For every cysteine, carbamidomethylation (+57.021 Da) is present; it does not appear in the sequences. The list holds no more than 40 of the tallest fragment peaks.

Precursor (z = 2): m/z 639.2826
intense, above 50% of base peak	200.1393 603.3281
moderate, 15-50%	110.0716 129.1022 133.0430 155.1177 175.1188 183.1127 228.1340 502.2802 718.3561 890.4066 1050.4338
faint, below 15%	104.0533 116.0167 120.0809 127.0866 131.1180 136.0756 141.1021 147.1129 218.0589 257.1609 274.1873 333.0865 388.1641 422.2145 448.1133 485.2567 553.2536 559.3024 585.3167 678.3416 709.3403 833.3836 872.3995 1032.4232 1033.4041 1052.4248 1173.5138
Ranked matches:
- NLCGDDTPMVR - 99%
PTMs: only the fixed ones
Molecular formula: C50H84N16O19S2
Mass error: -2.6 ppm
Bond coverage: 8 of 10
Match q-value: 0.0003
Source protein: Phosphatase PP2A regulatory subunit A/Splicing factor 3B subunit 1-like HEAT repeat domain-containing protein (DPMN_058194, A0A9D4C1Q3)
Location: 214-224
Assigned peaks: [(104.0533, "imm. M"), (133.0430, "imm. C(cam)"), (175.1188, "y1"), (200.1393, "a2"), (218.0589, "int. CG"), (228.1340, "b2"), (257.1609, "y2-NH3"), (274.1873, "y2"), (333.0865, "int. CGD"), (388.1641, "b3"), (448.1133, "int. CGDD"), (485.2567, "y4-NH3"), (502.2802, "y4"), (585.3167, "y5-H2O"), (603.3281, "y5"), (718.3561, "y6"), (833.3836, "y7"), (872.3995, "y8-H2O"), (890.4066, "y8"), (1032.4232, "y9-H2O"), (1033.4041, "y9-NH3"), (1050.4338, "y9")]

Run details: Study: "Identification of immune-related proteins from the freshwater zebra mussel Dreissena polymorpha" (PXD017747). Sample from Dreissena polymorpha. The digest was prepared with trypsin. Spectra from Q Exactive HF.